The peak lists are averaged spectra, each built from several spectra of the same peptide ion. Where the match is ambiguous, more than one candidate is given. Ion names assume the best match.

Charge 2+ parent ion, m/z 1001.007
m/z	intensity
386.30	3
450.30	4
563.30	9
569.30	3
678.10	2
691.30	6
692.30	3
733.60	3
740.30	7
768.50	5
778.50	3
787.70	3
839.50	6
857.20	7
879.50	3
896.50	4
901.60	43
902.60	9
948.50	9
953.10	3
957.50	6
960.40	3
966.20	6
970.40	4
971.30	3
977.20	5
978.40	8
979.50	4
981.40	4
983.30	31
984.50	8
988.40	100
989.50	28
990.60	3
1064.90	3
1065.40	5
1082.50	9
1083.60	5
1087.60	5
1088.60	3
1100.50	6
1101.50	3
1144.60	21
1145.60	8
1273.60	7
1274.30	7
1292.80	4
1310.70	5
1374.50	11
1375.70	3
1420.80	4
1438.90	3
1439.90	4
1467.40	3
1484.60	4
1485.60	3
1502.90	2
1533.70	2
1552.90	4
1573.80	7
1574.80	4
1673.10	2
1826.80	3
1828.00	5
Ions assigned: 450.30 is y3; 563.30 is y4; 691.30 is y5; 901.60 is y7; 988.40 is y8; 1087.60 is y9; 1144.60 is y10; 1273.60 is y11; 1374.50 is y12; 1502.90 is y13; 1573.80 is y14; 1100.50 is b11; 1310.70 is b13; 1438.90 is b14; 1826.80 is b17; 970.40 is y8-H2O; 1484.60 is y13-H2O; 839.50 is b8-H2O; 896.50 is b9-H2O; 1082.50 is b11-H2O; 1292.80 is b13-H2O; 1420.80 is b14-H2O; 1533.70 is b15-H2O; 692.30 is y5 isotope; 902.60 is y7 isotope; 971.30 is y8-H2O isotope; 989.50 is y8 isotope; 1088.60 is y9 isotope; 1101.50 is b11 isotope; 1145.60 is y10 isotope; 1375.70 is y12 isotope; 1574.80 is y14 isotope
First choice: VQTVAQTEGVSPLQLC[Carbamidomethyl]DR
Posterior probability: 99%
Other candidates: none close
Modifications: carbamidomethylation on C16
Formula: C83H141N25O30S
Share of listed intensity explained: 66%
Cleavages seen: 12 of 17
Protein's organism: Schizosaccharomyces pombe
Order not fixed by the main ion series: V1-V4, P12-L13, C16-D17

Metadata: The sample under study is from Schizosaccharomyces pombe. Fragmentation | CID. MS2 resolution: low (0.5 m/z tolerance).